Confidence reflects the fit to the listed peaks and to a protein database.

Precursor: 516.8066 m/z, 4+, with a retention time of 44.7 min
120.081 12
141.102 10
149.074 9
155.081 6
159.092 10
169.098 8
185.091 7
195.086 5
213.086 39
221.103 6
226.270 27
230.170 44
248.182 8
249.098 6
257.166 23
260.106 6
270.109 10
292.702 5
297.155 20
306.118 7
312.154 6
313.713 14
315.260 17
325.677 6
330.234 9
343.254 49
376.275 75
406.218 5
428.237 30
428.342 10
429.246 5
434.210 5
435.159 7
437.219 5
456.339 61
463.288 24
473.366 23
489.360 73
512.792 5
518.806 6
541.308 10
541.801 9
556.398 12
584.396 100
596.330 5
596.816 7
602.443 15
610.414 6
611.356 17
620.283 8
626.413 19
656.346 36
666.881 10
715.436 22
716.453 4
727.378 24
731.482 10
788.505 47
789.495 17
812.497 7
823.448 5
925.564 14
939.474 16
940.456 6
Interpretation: [TMT6plex]-LLQMQPAQHGEIIK[TMT6plex] [near certain, 99%]
Elemental formula: C87[13C]8H160N22[15N]2O24S
Precursor error: +0.3 ppm
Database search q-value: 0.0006
Measured neutral mass: 2063.197 Da
Order not fixed by the main ion series: P6-Q8
Peaks accounted for: y1+ at 376.28 | y2+ at 489.36 | y3+ at 602.44 | y4+ at 731.48 | y5+ at 788.51 | y6+ at 925.56 | y6++ at 463.29 | y9++ at 611.36 | b1+ at 343.25 | b2+ at 456.34 | b3+ at 584.40 | b4+ at 715.44 | y7-NH3++ at 518.81 | y10-NH3++ at 666.88 | a1+ at 315.26 | a2+ at 428.34 | a3+ at 556.40 | internal-PA-CO at 141.10 | internal-PA at 169.10 | internal-HG at 195.09 | internal-QM at 260.11 | internal-QPA at 297.16 | internal-PAQHGE at 620.28 | cleaved tag at 230.17

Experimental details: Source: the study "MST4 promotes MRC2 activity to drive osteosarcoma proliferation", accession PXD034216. The sample was prepared from Homo sapiens. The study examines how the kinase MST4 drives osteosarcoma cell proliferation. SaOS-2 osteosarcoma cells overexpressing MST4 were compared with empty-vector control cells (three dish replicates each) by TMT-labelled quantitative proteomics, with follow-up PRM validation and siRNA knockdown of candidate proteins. Sample details: strain: SaOS-2; material: osteosarcoma cells; tmt mix: MST4 overexpression and empty vector control, three replicates each. The digest was prepared with trypsin. Spectra were acquired by HCD fragmentation; the instrument was Orbitrap Fusion.